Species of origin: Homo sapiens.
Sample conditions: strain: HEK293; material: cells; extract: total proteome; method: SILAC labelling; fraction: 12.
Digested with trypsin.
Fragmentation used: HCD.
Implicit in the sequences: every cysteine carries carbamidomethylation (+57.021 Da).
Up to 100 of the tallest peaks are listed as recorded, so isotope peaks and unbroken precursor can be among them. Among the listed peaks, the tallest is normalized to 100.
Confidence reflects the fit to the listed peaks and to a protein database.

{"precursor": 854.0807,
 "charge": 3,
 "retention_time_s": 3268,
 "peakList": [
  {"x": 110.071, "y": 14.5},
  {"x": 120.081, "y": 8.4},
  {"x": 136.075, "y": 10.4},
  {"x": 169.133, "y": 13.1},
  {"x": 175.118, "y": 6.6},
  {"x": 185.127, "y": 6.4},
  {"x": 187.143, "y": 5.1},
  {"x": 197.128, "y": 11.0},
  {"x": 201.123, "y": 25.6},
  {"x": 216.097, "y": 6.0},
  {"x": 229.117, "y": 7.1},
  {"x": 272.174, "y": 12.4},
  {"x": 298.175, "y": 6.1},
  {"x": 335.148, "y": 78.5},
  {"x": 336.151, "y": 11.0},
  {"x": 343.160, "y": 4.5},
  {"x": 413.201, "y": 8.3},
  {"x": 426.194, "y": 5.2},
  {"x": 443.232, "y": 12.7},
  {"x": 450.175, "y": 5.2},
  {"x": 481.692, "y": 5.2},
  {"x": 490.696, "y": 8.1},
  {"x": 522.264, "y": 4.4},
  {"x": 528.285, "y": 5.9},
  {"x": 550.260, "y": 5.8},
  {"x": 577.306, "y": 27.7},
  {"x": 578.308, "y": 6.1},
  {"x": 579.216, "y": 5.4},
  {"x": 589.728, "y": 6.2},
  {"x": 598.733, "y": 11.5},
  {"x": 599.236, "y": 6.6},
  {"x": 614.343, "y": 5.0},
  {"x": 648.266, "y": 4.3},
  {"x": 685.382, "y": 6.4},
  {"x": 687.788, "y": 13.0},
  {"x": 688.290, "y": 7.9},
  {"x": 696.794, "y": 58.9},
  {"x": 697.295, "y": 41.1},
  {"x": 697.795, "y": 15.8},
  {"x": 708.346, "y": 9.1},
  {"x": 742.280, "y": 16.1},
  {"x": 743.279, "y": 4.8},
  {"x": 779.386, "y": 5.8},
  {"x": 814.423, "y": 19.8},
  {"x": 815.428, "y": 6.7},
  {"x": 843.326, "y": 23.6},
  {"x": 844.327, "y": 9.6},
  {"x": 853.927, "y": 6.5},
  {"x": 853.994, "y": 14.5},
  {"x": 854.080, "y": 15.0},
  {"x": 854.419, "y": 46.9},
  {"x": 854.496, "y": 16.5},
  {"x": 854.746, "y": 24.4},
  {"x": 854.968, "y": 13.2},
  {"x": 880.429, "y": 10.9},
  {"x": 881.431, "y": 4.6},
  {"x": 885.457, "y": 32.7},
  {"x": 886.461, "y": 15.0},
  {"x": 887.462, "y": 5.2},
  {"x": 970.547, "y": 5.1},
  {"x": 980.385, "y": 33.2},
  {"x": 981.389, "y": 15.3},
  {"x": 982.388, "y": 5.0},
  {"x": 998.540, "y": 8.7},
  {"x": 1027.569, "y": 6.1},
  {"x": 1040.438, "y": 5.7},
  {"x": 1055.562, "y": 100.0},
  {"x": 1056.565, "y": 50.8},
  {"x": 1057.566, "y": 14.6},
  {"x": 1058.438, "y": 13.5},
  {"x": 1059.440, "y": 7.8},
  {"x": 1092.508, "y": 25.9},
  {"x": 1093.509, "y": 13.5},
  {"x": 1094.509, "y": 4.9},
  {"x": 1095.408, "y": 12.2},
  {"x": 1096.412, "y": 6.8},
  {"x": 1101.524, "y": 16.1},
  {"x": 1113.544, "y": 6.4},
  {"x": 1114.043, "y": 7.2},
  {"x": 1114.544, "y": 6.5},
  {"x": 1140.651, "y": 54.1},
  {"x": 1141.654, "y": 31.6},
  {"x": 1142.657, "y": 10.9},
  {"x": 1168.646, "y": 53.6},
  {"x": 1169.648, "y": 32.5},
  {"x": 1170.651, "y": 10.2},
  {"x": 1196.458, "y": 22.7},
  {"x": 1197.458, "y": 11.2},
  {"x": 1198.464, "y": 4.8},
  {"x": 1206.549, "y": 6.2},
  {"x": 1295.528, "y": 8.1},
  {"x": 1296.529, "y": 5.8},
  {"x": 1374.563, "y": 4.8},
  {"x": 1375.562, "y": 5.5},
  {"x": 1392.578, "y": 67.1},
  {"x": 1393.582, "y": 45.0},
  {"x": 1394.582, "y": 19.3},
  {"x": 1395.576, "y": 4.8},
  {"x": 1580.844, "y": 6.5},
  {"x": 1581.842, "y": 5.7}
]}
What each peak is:
- y1 +R, 175.12
- y2 +C, 335.15
- y3 +D, 450.18
- y4 +E, 579.22
- y5 +Y, 742.28
- y6 +T, 843.33
- y7 +H, 980.39
- y7(2+), 490.70
- y8 +D, 1095.41
- y9 +T, 1196.46
- y9(2+), 598.73
- y10 +V, 1295.53
- y10(2+), 648.27
- y11 +P, 1392.58
- y11(2+), 696.79
- b5, 614.34
- b6 +A, 685.38
- b7 +E, 814.42
- b8 +A, 885.46
- b8(2+), 443.23
- b9 +L, 998.54
- b10 +G, 1055.56
- b10(2+), 528.29
- b11 +I, 1168.65
- b15, 1580.84
- b20(2+), 1113.54
- y7-H2O(2+), 481.69
- y9-H2O(2+), 589.73
- y11-H2O, 1374.56
- y11-NH3, 1375.56
- y11-H2O(2+), 687.79
- b2-NH3(2+), 120.08
- a9, 970.55
- a10, 1027.57
- a11, 1140.65
- prec(3+), 854.08
- PV-CO internal, 169.13
- AL internal, 185.13
- PV internal, 197.13
- VT internal, 201.12
- PVT internal, 298.18
- PVTD internal, 413.20
- PVTDH internal, 550.26
- immonium H, 110.07
- immonium Y, 136.08
- y2 M+1, 336.15
- y9(2+) M+1, 599.24
- y11-H2O(2+) M+1, 688.29
- y11(2+) M+1, 697.30
- y11(2+) M+2, 697.80
- y5 M+1, 743.28
- b7 M+1, 815.43
- y6 M+1, 844.33
- b8 M+1, 886.46
- b8 M+2, 887.46
- y7 M+1, 981.39
- y7 M+2, 982.39
- b10 M+1, 1056.57
- b10 M+2, 1057.57
- y8 M+1, 1096.41
- b20(2+) M+1, 1114.04
- b20(2+) M+2, 1114.54
- a11 M+1, 1141.65
- a11 M+2, 1142.66
- b11 M+1, 1169.65
- b11 M+2, 1170.65
- y9 M+1, 1197.46
- y9 M+2, 1198.46
- y10 M+1, 1296.53
- y11 M+1, 1393.58
- y11 M+2, 1394.58
- y11 M+3, 1395.58
- b15 M+1, 1581.84
Top candidate: VRNLMAEALGIPVTDHTYEDCR - 99%
PTMs: only the fixed ones; Theoretical neutral mass: 2559.2210 Da; Error: -0.3 ppm; Matched intensity: 79%; Bonds covered: 17 of 21; Precursor neutral mass: 2559.220 Da; Residues the ladder does not order: V1-M5